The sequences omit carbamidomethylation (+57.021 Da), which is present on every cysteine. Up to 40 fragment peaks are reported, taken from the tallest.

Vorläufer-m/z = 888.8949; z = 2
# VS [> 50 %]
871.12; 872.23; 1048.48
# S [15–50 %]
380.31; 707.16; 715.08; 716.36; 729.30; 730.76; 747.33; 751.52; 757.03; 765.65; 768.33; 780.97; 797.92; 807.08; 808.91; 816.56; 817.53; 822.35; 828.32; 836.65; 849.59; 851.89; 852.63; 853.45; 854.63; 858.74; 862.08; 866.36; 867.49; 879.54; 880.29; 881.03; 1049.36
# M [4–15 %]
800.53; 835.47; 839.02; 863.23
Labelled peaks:
| m/z | ion |
|---|---|
| 729.30 | y7 |
| 866.36 | y8 |
| 879.54 | precursor-18(2+) |
| 1048.48 | b8 |
| 1049.36 | b8 M+1 |
Ranked matches:
#1 NQDLNYYDSGHVTTK with a sodium ion in place of a proton (+21.982 Da); the site is not settled | 0.30
#2 something else | 0.70
Measured neutral mass: 1775.775 Da

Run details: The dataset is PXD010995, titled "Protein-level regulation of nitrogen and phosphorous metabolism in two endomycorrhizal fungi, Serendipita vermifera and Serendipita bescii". Species: Serendipita vermifera MAFF 305830. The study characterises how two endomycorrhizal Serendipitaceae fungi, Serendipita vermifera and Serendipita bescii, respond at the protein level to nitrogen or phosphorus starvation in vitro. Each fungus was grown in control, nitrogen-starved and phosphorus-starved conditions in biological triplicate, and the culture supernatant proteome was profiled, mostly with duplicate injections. Sample details: method: 2D LC-MS/MS, LTQ Orbitrap. Enzyme used for proteolysis: trypsin. The fragment scans are low resolution (about ±0.5 m/z).